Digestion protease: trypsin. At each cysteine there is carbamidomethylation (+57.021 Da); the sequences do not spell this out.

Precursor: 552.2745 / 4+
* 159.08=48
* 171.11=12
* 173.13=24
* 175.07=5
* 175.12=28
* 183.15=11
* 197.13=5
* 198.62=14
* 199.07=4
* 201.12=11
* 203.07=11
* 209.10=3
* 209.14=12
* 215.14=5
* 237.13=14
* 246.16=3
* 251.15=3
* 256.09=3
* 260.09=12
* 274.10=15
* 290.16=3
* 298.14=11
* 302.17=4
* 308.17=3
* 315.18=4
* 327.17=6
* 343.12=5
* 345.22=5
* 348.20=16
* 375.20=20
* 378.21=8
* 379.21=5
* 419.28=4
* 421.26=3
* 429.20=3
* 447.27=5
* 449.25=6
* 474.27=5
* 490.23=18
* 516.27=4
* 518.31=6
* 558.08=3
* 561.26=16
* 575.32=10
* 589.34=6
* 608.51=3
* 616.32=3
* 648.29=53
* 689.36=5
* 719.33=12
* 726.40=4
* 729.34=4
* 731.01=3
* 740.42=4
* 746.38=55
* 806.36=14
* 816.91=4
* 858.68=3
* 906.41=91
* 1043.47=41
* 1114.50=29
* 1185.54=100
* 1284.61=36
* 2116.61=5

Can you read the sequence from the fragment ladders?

The precursor appears at m/z 552.2745 with charge 4+; its neutral mass is 2205.069 Da.

y ladder, read from the C-terminal end, beginning with water plus a proton (19.018):
y1 175.12: +156.10 = R
y2 246.16: +71.04 = A
y3 345.22: +99.06 = V
y4 474.27: +129.05 = E
y5 575.32: +101.05 = T
y6 689.36: +114.04 = N
y7 746.38: +57.02 = G
y8 906.41: +160.03 = C(+57.02)
y9 1043.47: +137.06 = H
y10 1114.50: +71.03 = A
y11 1185.54: +71.04 = A
y12 1284.61: +99.07 = V
What remains between the final y ion and the whole peptide (MH+)? 921.47 = a stretch that the mass alone does not identify

b ladder, read from the N-terminal end, beginning with a proton (1.007):
b2 159.08: +158.07 = possibly A + S, or G + T (order not shown)
b3 274.10: +115.02 = D

Across the two ladders, b 274.10 to the complement of y 1284.61: 648.37 = a stretch that the mass alone does not identify

Reading, N- to C-terminus: (158.07 Da)D(648.37 Da)VAAHCGNTEVAR (unresolved stretches are given as masses).

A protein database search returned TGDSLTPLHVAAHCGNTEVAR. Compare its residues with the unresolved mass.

The gap of 158.07 is TG, calculated 158.069.
The gap of 648.37 is SLTPLH, calculated 648.360.
Its calculated mass is 2205.060 Da, and the precursor gives 2205.069.

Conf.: very high, 99%
Labelled peaks:
b2: 159.08
VA internal: 171.11
SL-CO internal: 173.13
DS-CO internal: 175.07
y1: 175.12
LT-H2O internal: 197.13
SL internal: 201.12
DS internal: 203.07
AH internal: 209.10
HV-CO internal: 209.14
LT internal: 215.14
HV internal: 237.13
y2: 246.16
LH internal: 251.15
b3-H2O: 256.09
GDS internal: 260.09
b3: 274.10
SLT internal: 302.17
HVA internal: 308.17
b4-H2O: 343.12
y3: 345.22
PLH internal: 348.20
HVAA internal: 379.21
LHVA internal: 421.26
PLHV internal: 447.27
TPLH internal: 449.25
y4: 474.27
PLHVA internal: 518.31
y5: 575.32
y6: 689.36
y7: 746.38
y8: 906.41
y9: 1043.47
y10: 1114.50
y11: 1185.54
y12: 1284.61
Probable co-eluting peptide: HYRPTIKPTTGFSASADAER, 4+, precursor 552.03. Ions: y3 375.20, y4 490.23, y5 561.26, y6 648.29, y7 719.33, y8 806.36